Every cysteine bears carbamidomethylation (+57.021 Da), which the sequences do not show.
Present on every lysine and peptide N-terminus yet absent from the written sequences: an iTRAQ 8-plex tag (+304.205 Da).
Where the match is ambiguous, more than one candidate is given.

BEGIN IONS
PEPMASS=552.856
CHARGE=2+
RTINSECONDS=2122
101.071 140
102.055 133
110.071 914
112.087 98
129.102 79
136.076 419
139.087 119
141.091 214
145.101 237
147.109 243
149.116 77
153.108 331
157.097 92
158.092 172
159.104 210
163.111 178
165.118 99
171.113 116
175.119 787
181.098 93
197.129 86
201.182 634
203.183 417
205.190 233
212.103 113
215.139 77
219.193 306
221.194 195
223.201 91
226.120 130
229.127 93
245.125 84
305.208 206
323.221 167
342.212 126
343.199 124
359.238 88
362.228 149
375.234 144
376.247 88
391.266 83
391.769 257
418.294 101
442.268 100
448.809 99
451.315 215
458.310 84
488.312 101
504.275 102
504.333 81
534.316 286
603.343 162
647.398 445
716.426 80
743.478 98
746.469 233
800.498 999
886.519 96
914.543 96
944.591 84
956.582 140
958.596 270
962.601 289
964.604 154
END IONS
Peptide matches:
- GTALVLAR | 0.98
Modified residues: only the fixed ones; Molecular formula: C42[13C]7H89N14[15N]O13; Monoisotopic mass: 1103.6969 Da; Share of listed intensity explained: 21%; Bond coverage: 5 of 7; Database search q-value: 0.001
Fragment ions:
175.119: y_1
359.238: y_3
458.310: y_4
743.478: y_7
362.228: b_1
534.316: b_3
647.398: b_4
746.469: b_5
158.092: y_1-NH3
229.127: y_2-NH3
342.212: y_3-NH3
112.087: imm R-NH3

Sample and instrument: The sample was taken from Capra hircus. Peptides were generated by digestion with trypsin. Mass spectrometer: Q Exactive HF.